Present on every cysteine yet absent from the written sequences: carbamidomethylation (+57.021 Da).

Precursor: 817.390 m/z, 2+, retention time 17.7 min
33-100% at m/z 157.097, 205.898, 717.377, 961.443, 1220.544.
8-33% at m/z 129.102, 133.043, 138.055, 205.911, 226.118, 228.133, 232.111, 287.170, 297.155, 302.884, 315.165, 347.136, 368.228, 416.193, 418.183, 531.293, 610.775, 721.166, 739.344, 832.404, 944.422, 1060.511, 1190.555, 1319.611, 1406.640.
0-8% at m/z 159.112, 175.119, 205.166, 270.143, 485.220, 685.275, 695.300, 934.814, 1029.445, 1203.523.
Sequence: GVASVCVEDWNNRK 0.99
Mods: only the fixed ones
Bonds covered: 9 of 13
Taxon: Mus musculus
Measured neutral mass: 1632.765 Da
Residues the ladder does not order: G1-V2, N11-K14
Matched peaks: 531.293 [y4]; 717.377 [y5]; 832.404 [y6]; 961.443 [y7]; 1060.511 [y8]; 1220.544 [y9]; 610.775 [y9++]; 1319.611 [y10]; 1406.640 [y11]; 739.344 [y12++]; 157.097 [b2]; 228.133 [b3]; 315.165 [b4]; 944.422 [y7-NH3]; 1203.523 [y9-NH3]; 297.155 [b4-H2O]; 129.102 [a2]; 287.170 [a4]; 347.136 [int. SVC]; 133.043 [imm(C(cam))]

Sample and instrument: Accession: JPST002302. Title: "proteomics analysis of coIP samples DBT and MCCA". The biological source of the sample is Mus musculus. Sample details: genotype: wild type; treatment: anti-DBT antibody pull-down. Digestion: trypsin. Spectra were recorded on Q Exactive using HCD fragmentation.